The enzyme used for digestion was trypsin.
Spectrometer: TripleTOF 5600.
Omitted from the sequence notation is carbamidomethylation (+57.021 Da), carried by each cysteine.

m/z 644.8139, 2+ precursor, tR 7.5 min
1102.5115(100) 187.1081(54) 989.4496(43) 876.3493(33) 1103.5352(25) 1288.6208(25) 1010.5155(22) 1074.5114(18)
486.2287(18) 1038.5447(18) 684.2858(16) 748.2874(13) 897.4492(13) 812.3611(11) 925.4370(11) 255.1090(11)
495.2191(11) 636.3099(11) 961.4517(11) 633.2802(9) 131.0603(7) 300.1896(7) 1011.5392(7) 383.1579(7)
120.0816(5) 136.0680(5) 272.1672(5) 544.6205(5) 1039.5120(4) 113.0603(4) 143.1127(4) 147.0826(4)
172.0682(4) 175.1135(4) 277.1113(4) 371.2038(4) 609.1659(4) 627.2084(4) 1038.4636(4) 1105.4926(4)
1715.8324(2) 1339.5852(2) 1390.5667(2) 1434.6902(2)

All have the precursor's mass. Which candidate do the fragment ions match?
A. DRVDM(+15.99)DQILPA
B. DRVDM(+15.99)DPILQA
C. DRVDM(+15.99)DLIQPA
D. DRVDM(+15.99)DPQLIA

Select A (DRVDM(+15.99)DQILPA).

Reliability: almost certain, 99%
Identified fragments: 187.1081 is y2, 300.1896 is y3, 371.2038 is b3, 486.2287 is b4, 748.2874 is b6, 876.3493 is b7, 989.4496 is b8, 495.2191 is b8 2+, 1102.5115 is b9, 255.1090 is b2-NH3, 925.4370 is b8-CH4SO, 636.3099 is prec-NH3 2+, 1288.6208 is prec